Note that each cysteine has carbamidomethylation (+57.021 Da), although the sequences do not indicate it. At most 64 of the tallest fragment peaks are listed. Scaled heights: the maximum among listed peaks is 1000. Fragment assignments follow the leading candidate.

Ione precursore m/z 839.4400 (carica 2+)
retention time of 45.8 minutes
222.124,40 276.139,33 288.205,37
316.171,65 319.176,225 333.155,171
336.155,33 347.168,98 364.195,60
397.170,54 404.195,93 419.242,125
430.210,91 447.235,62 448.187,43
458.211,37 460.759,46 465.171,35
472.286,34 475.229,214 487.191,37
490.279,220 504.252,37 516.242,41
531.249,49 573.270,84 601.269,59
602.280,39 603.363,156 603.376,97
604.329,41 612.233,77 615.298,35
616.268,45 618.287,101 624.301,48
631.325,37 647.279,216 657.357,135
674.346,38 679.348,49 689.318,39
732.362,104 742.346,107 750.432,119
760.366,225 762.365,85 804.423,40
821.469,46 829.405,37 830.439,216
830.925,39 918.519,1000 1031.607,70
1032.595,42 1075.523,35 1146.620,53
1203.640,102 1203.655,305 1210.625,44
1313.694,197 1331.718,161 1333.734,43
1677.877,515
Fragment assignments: 288.205 (y2), 319.176 (a4), 333.155 (internal GFQ), 347.168 (b4), 404.195 (internal AGFQ), 419.242 (y3), 447.235 (a5), 458.211 (b5-NH3), 475.229 (b5), 490.279 (y4), 603.363 (y5), 631.325 (internal PAFIAM), 647.279 (b7), 657.357 (y12-H2O 2+), 732.362 (a8), 742.346 (b8-H2O), 750.432 (y6), 760.366 (b8), 821.469 (y7), 830.439 (prec-H2O 2+), 830.925 (prec-NH3 2+), 918.519 (y8), 1031.607 (y9), 1075.523 (b11), 1146.620 (y10), 1203.655 (y11), 1313.694 (y12-H2O), 1331.718 (y12), 1677.877 (prec)
Top candidate: AAGFQGDLPAFIAMLR (0.99)
Mods: none
Calculated monoisotopic mass: 1676.8708 Da
Mass error: -3.2 ppm
Matched intensity: 73%
Bond coverage: 11 of 15
Neutral mass: 1676.865 Da
Order not shown by the fragments: A1-F4, L15-R16

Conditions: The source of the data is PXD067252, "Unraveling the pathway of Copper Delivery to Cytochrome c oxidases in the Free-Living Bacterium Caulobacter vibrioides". Origin (species): Caulobacter vibrioides NA1000. Sample details: strain: NA1000; material: whole cells. The peptides result from digestion with trypsin. Instrument for these spectra: timsTOF Pro.